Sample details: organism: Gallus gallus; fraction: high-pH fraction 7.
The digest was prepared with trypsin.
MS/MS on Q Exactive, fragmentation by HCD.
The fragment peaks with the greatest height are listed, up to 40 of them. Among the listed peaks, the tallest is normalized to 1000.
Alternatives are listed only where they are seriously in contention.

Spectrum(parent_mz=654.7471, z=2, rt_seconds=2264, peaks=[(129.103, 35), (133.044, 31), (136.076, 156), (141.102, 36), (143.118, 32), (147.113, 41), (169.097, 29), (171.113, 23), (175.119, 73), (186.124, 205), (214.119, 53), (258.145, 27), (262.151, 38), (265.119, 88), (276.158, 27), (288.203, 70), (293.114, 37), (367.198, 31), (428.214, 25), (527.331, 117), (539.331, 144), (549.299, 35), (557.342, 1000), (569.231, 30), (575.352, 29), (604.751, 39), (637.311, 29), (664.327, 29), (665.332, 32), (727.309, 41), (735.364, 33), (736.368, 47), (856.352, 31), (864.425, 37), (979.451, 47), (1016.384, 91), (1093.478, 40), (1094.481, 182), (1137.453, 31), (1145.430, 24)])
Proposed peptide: YEC(+57.02)EC(+57.02)AEGYK - very strong
Molecular formula: C54H77N13O21S2
Precursor mass error: -0.1 ppm
Explained intensity: 19%
Bond coverage: 6 of 9
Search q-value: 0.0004
From protein: Vitamin K-dependent protein S (PROS1, A0A8V0XPZ5)
Position in protein: 222-231
Precursor neutral mass: 1307.480 Da
Interpreted peaks: y(1)-H2O at 129.103, imm C(cam) at 133.044, imm Y at 136.076, y(1) at 147.113, a(2) at 265.119, b(2) at 293.114, y(3) at 367.198, y(6) at 727.309, y(7) at 856.352, y(8) at 1016.384, y(9) at 1145.430